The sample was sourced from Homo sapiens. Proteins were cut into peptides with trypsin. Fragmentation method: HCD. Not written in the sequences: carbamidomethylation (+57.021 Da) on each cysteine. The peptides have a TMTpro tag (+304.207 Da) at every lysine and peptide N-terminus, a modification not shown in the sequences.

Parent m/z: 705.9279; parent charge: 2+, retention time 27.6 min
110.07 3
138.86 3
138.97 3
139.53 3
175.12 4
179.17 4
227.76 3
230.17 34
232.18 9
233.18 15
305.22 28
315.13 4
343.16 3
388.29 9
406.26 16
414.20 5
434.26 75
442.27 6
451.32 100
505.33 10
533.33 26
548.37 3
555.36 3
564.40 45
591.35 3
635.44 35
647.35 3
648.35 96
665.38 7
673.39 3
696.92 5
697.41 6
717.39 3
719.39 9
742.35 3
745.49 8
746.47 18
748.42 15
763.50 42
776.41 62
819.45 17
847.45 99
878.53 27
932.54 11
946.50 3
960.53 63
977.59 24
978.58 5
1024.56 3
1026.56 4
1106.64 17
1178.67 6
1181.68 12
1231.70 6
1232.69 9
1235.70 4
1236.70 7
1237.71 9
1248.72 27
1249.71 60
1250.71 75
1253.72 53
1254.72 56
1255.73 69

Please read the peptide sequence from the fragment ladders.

The uncharged mass of the precursor at m/z 705.9279 (2+) is 1409.841 Da.

y series, read from the C-terminus, beginning at water plus a proton (19.018):
y1 451.32: +432.30 = K(+304.21)
y2 564.40: +113.08 = L/I
y3 635.44: +71.04 = A
y4 763.50: +128.06 = Q
y5 878.53: +115.03 = D
y6 977.59: +99.06 = V
Intact peptide (MH+) less the final y ion: 433.26 = E with the terminal +304.21

Reading the b ions from the N-terminus, with a proton (1.007) as the start:
b1 434.26: +433.25 = E with the terminal +304.21
b2 533.33: +99.07 = V
b3 648.35: +115.02 = D
b4 776.41: +128.06 = Q
b5 847.45: +71.04 = A
b6 960.53: +113.08 = L/I
Gap between the last b ion and the whole peptide (MH+, less water): 432.31 = K(+304.21)

Match = EVDQAIK, mass (calc.) = 1409.838 Da. The ladders do not distinguish L from I.

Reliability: 0.99
Marked peaks:
tag ion: 305.22
DQA internal: 315.13
VDQ internal: 343.16
a1: 406.26
VDQA internal: 414.20
b1: 434.26
y1: 451.32
a2: 505.33
b2: 533.33
y2: 564.40
y3: 635.44
b3: 648.35
parent-H2O++: 696.92
parent-NH3++: 697.41
y4-H2O: 745.49
y4-NH3: 746.47
a4: 748.42
y4: 763.50
b4: 776.41
a5: 819.45
b5: 847.45
y5: 878.53
a6: 932.54
b6: 960.53
y6: 977.59